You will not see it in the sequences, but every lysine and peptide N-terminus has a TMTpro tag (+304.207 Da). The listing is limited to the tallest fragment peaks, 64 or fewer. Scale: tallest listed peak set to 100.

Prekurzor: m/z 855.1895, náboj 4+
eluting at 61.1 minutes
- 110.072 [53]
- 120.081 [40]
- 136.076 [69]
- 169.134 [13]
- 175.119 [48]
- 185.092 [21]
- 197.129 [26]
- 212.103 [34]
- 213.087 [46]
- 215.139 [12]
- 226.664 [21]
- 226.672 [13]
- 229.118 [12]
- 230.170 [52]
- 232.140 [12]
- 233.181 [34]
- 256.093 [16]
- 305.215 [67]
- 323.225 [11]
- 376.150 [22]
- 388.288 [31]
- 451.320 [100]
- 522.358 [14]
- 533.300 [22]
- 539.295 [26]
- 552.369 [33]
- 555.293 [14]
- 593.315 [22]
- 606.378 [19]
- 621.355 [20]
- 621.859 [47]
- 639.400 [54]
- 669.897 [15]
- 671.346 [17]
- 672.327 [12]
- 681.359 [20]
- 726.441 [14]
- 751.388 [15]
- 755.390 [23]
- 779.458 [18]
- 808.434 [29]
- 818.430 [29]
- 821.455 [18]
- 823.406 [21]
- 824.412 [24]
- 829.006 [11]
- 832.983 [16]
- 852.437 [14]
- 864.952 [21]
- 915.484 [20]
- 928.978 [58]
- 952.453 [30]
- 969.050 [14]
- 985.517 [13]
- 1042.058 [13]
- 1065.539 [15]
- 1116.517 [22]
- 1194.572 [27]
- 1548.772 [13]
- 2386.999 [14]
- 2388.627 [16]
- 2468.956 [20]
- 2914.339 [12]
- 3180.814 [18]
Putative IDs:
* GGNIGDGGGAADRVINQILTEM(ox)DGM(ox)STK	90%
Mods: oxidation on M22 and oxidation on M25; Share of listed intensity explained: 27%; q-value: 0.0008; Neutral mass: 3416.729 Da; Order not fixed by the main ion series: G1-N3, I4-D6, G7-V14, I15-N16, T20-M25
Labelled peaks: 305.215: whole tag; 451.320: y1; 533.300: b3; 552.369: y2; 639.400: y3; 751.388: b14²⁺; 779.458: y5-CH4SO; 818.430: b6; 864.952: b16²⁺; 928.978: b17²⁺; 985.517: b18²⁺; 1042.058: b19²⁺

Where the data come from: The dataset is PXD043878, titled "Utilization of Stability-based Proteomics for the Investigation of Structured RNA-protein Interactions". organism=Homo sapiens. Proteins were cut into peptides with trypsin. Run on Orbitrap Exploris 480, fragmented with HCD.